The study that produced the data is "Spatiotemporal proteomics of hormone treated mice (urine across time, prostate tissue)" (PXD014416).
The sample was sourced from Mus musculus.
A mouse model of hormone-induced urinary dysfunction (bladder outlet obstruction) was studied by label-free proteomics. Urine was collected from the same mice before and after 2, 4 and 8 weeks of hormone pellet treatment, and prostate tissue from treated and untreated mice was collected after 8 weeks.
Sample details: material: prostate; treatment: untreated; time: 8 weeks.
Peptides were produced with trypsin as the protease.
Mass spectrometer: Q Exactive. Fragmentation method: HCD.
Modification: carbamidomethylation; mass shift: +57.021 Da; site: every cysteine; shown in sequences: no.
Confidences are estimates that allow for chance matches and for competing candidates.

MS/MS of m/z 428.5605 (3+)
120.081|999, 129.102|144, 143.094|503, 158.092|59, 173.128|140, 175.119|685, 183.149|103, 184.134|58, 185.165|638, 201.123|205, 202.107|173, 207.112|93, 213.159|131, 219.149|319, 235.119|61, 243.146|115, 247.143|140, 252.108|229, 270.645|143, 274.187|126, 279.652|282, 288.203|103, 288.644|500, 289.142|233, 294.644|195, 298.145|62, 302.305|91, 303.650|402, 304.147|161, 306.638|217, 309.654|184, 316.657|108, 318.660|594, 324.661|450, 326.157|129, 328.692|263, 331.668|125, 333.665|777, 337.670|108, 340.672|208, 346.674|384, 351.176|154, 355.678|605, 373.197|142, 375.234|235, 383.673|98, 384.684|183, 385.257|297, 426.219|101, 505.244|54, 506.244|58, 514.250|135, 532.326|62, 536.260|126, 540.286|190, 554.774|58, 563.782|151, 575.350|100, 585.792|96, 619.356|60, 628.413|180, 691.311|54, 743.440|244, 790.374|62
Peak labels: {"immonium F": 120.081, "y1+": 175.119, "a2+": 185.165, "y3+": 375.234, "b2+": 213.159, "y2+": 274.187, "y9++": 536.260, "y5+": 575.350, "y10++": 585.792, "y1-NH3+": 158.092, "b6-H2O+": 691.311}
Leading candidate: IVFVDPSLTVR plus a calcium ion in place of two protons (+37.947 Da), site not determined (confidence 0.75)
Measured neutral mass: 1282.660 Da